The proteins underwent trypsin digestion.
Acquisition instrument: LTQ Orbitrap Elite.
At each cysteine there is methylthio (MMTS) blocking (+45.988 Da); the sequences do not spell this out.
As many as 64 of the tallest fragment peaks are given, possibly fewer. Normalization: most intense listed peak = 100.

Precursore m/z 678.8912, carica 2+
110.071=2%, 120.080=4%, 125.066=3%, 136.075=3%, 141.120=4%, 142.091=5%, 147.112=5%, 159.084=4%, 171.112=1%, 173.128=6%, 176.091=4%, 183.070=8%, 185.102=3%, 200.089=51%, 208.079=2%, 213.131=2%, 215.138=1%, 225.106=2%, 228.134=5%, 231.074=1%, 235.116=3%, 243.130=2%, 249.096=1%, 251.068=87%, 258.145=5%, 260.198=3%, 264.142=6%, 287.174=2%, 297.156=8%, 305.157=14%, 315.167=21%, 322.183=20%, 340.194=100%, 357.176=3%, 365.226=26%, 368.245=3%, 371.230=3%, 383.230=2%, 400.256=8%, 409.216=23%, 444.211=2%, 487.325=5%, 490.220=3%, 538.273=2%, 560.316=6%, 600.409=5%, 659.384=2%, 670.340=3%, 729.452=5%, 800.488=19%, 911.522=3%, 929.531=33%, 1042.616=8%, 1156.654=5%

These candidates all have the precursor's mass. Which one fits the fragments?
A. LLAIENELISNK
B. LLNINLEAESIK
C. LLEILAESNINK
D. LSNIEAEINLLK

D fits best. Number of matched b and y ions: 1 for A, 2 for B, 1 for C and 11 for D.

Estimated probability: 0.99
Fragment ions:
147.112,y1
260.198,y2
487.325,y4
600.409,y5
729.452,y6
365.226,y6^2
800.488,y7
929.531,y8
1042.616,y9
1156.654,y10
315.167,b3
911.522,y8-H2O
297.156,b3-H2O
173.128,a2
287.174,a3
357.176,int NIE
444.211,int SNIE